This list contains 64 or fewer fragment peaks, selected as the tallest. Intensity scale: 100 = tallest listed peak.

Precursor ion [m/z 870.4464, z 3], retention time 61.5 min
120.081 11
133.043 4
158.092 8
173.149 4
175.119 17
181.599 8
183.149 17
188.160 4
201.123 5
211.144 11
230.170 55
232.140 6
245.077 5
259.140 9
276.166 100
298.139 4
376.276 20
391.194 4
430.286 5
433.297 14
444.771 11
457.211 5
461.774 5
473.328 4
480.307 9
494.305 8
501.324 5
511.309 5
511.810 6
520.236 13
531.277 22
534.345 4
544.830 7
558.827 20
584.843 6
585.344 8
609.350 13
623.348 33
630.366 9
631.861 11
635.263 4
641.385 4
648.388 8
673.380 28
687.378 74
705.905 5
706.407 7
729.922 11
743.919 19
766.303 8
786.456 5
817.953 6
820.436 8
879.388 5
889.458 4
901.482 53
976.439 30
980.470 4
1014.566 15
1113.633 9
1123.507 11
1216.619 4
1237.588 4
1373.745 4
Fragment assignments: y1 +R at 175.119 | y2 +T at 276.166 | y3 +D at 391.194 | y4 +E at 520.236 | y5 +D at 635.263 | y6 +M at 766.303 | y7 +L at 879.388 | y8 +P at 976.439 | y9 +F at 1123.507 | b2 +(+229.16)-WD at 531.277 | b3^2+ +K(+229.16) at 444.771 | b4^2+ +V at 494.305 | b5^2+ +E at 558.827 | b6^2+ +E at 623.348 | b7 +Q at 1373.745 | b7^2+ at 687.378 | b8^2+ +L at 743.919 | y1-NH3 at 158.092 | y2-NH3 at 259.140 | int(PL-CO) at 183.149 | int(PL) at 211.144 | int(DE) at 245.077 | int(PLMD) at 457.211 | imm. F at 120.081 | tag ion at 230.170
Plausible peptides:
1. (+229.16)-WDK(+229.16)VEEQLFPLMDEDTR 0.99
Modifications: a TMT 6/10/11-plex tag on the N-terminus and a TMT 6/10/11-plex tag on K3
Chemical formula: C111[13C]8H183N25[15N]2O36S
Matched intensity: 60%
Backbone bonds with an ion: 15 of 16
From protein: RNA polymerase II subunit A C-terminal domain phosphatase (Ctdp1, A0A0G2K0J7)
Location: 778-794
Organism: Rattus norvegicus
Observed mass: 2608.317 Da
Order not fixed by the main ion series: W1-D2

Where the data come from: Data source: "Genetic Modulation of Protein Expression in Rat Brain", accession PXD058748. Origin (species): Rattus norvegicus. Conditions of this sample: material: whole brain. The proteins had been digested by trypsin. Instrument: Orbitrap Fusion (fragmentation by HCD).